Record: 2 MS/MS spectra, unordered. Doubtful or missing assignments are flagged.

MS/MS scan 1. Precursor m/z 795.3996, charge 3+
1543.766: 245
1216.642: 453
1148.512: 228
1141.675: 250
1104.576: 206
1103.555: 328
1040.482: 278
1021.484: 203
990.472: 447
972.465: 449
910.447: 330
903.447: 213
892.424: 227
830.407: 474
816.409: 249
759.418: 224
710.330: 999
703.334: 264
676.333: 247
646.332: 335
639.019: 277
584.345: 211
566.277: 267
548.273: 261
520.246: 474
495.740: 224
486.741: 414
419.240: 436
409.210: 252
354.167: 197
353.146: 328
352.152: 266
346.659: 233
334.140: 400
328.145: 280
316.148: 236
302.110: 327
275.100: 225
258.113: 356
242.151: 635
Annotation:
- 419.24: y3
- 566.28: y4
- 710.33: y6
- 910.45: y8
- 520.25: y9^2
- 703.33: b7
- 816.41: b8
- 903.45: b9
- 990.47: b10
- 495.74: b10^2
- 1103.56: b11
- 1216.64: b12
- 646.33: y6-CH4SO
- 346.66: y6-H2O^2
- 759.42: y7-CH4SO
- 892.42: y8-H2O
- 1021.48: y9-H2O
- 972.47: b10-H2O
- 486.74: b10-H2O^2
- 1543.77: b15-NH3
- 242.15: internal LQ
- 316.15: internal DIS
Match: KGTVSDDISSLLQESLGSM(ox)PFR with an M+1 precursor
Conf.: 95%
Other candidates: none
Mods: oxidation on M19
Elemental formula: C101H167N27O37S
Theoretical neutral mass: 2382.1737 Da
Protein's organism: Saccharomyces cerevisiae

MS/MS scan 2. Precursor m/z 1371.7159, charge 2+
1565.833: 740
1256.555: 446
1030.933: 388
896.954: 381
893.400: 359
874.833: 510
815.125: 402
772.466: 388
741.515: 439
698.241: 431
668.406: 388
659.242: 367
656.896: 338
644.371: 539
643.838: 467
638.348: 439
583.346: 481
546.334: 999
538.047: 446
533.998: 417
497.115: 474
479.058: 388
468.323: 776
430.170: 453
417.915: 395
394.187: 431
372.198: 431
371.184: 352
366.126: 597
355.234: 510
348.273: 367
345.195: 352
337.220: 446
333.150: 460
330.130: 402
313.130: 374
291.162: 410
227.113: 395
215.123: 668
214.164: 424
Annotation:
- 772.47: y7
- 355.23: b3
- 468.32: b4
- 583.35: b5
- 337.22: b3-H2O
Match: QIIIDAESALNEWTLDSAQVKPTLS
Conf.: 30%
Other candidates: other 70%

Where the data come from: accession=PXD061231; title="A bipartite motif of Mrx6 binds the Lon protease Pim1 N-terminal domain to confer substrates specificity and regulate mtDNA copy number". Sample source (organism): Saccharomyces cerevisiae. The peptides result from digestion with trypsin. Instrument of acquisition: impact II. These are deconvoluted peaks, so an ion of higher charge, the precursor included, can appear at its 1+ m/z.